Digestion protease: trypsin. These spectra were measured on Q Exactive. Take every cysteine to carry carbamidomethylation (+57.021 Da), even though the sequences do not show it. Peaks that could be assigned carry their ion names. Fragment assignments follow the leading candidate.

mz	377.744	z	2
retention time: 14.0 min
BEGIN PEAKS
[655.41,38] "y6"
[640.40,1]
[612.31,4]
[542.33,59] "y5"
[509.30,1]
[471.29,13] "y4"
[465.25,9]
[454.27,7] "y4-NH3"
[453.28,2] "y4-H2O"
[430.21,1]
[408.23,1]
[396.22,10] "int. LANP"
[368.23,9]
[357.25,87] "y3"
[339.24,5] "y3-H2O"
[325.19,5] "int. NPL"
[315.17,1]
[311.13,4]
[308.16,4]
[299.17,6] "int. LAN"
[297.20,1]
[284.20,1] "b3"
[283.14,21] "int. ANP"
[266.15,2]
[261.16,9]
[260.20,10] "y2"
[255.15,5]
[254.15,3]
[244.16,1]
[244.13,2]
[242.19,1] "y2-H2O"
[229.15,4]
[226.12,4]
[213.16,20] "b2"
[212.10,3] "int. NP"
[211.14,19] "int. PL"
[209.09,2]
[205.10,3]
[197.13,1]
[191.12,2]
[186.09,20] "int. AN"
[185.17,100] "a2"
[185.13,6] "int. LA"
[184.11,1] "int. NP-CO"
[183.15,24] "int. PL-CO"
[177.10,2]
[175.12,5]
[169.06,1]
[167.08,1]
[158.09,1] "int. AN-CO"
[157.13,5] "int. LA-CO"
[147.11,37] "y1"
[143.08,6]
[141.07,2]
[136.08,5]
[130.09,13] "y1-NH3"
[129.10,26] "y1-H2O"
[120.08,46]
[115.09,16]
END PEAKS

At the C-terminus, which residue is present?
Lysine, K.

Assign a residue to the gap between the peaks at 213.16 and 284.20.
The residue mass of alanine (A) is 71.04, which matches the gap of 71.04.

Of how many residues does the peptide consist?
7 amino acid residues.

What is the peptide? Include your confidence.
VLANPLK, 0.99

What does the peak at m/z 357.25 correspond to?
The ion y3 gives the peak at m/z 357.25; it corresponds to the last 3 residues (PLK), charge 1+.

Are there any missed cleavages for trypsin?
Zero missed sites.

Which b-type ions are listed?
b2 and b3.

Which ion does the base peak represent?
At m/z 185.17 the ion is a2, which denotes the first 2 residues (VL), charge 1+, minus CO.